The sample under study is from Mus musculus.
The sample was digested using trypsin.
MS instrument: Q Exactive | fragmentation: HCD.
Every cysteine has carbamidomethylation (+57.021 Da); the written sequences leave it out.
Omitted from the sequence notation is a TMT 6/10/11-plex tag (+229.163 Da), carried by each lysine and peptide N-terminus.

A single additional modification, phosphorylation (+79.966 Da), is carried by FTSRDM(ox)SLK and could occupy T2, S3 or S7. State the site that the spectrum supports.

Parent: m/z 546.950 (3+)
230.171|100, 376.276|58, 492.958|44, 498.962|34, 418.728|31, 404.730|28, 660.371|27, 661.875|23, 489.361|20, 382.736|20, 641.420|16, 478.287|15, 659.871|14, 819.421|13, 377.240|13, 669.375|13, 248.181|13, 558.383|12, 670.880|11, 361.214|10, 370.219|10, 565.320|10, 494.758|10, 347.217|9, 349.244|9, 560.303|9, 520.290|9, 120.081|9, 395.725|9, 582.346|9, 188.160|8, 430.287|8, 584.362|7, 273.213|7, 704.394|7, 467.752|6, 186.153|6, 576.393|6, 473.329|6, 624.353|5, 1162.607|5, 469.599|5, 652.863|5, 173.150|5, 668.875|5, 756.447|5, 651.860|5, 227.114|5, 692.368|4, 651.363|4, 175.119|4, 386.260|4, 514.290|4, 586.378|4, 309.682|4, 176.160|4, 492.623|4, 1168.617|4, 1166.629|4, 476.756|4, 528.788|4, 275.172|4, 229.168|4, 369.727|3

The modification lies on S7, hence FTSRDM(ox)S(ph)LK. For b4++ at 361.214, b5++ at 418.728 and b3 at 565.320, S7 gives a match and placement on S3 gives none. The observation of b4++ at 361.214, b5++ at 418.728 and b2 at 478.287 is consistent with S7 and inconsistent with T2.

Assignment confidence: 99%
Peak annotations: whole tag = 230.17, y1 = 376.28, b5++ = 418.73, y2 = 489.36, b2 = 478.29, b5-NH3 = 819.42, b1 = 377.24, y3-H3PO4 = 558.38, b4++ = 361.21, b3 = 565.32, a1 = 349.24, immonium F = 120.08, b4-NH3 = 704.39, parent-H3PO4+++ = 514.29